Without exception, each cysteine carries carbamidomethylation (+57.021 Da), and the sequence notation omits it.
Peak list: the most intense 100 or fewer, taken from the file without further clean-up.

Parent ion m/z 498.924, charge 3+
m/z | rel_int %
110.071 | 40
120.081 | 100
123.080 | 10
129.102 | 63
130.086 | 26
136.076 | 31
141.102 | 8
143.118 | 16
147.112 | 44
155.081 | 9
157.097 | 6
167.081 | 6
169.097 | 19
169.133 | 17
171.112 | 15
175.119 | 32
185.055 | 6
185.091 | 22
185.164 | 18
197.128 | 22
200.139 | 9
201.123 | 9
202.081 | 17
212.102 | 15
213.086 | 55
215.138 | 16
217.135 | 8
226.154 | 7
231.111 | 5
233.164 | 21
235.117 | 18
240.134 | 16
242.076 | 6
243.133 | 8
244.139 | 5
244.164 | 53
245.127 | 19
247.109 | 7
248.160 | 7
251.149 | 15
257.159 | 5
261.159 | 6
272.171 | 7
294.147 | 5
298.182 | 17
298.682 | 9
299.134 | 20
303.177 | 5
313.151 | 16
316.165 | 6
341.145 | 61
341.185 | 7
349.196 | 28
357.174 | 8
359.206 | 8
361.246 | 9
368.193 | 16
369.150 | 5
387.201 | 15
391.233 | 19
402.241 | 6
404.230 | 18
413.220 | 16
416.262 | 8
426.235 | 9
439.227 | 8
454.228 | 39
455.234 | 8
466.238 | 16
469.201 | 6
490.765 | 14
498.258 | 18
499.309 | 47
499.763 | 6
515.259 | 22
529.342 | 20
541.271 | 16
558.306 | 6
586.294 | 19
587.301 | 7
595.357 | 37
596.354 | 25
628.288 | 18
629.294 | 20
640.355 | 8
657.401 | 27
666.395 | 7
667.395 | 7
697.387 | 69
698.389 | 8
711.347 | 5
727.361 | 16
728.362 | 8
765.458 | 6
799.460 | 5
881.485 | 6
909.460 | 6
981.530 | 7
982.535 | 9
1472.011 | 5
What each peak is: 147.11 (y1 +K); 244.16 (y2 +P); 697.39 (y6); 349.20 (y6++); 909.46 (y8 +PD); 245.13 (b2 +FP); 316.17 (b3 +A); 387.20 (b4 +A); 515.26 (b5 +Q); 586.29 (b6 +A); 129.10 (y1-H2O); 130.09 (y1-NH3); 226.15 (y2-H2O); 217.14 (a2); 359.21 (a4); 240.13 (int. PAA); 341.15 (int. PNE); 357.17 (int. NEI); 368.19 (int. PAAQ); 439.23 (int. PAAQA); 454.23 (int. PNEI); 120.08 (immonium F); 455.23 (int. PNEI M+1); 587.30 (b6 M+1); 698.39 (y6 M+1)
Best candidate: FPAAQAPDPNEIPK
Assignment confidence: almost certain, 99%
PTMs: none | Molecular formula: C68H103N17O21 | Intensity explained: 39% | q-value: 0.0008 | Protein match: Actin-binding LIM protein 1 (Ablim1, Q8K4G5) | Location: 634-647 | Taxon: Mus musculus | Precursor neutral mass: 1493.750 Da | Order not fixed by the main ion series: F1-P2, P7-D8, P9-I12

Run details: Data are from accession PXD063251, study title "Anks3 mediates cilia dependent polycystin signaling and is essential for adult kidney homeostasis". The sample material stems from Mus musculus. Recorded for this sample: strain: Pkd1 flox/flox; Pax8rtTA; TetOCre; material: primary kidney cell culture; extract: anti-Anks3 immunoprecipitate, 75 kDa gel band. The proteins had been digested by trypsin. Tandem mass spectra were obtained on Q Exactive Plus.